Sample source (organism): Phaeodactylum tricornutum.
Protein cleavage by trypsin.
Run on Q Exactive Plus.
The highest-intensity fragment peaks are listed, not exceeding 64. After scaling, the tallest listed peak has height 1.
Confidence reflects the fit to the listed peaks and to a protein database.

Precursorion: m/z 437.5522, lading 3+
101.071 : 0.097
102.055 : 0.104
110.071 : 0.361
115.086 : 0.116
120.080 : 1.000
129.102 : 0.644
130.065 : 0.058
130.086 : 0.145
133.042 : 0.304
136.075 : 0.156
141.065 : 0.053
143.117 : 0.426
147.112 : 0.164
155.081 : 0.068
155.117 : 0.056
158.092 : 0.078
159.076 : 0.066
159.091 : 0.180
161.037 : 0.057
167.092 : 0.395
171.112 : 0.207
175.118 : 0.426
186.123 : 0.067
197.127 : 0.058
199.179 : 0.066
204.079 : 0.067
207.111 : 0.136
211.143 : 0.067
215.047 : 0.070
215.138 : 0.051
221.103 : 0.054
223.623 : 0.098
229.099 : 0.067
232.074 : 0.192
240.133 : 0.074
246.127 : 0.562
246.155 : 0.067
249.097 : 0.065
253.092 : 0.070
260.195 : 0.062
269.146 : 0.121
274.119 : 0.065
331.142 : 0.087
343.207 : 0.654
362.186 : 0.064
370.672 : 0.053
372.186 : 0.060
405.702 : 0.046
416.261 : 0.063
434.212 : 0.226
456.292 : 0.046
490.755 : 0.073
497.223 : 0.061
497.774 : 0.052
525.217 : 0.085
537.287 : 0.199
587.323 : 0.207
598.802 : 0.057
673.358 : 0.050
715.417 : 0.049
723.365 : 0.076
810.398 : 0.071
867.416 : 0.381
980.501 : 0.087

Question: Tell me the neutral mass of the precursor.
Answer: 1309.635 Da, i.e. (m/z − 1.00728) × 3.

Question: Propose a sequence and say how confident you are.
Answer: VAC[+57.0215]IGSWH[+57.0215]PAR
Posterior probability: 90%

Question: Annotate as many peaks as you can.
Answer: y1 at 175.118, y2 at 246.155, y3 at 343.207, y4 at 537.287, y4++ at 269.146, y5 at 723.365, y5++ at 362.186, y6 at 810.398, y6++ at 405.702, y7 at 867.416, y7++ at 434.212, y8 at 980.501, y8++ at 490.755, b2 at 171.112, b3 at 331.142, y1-NH3 at 158.092, a2 at 143.117, int. GSWH[+57.0215] at 525.217, Imm-H at 110.071, Imm-C(cam) at 133.042, Imm-W at 159.091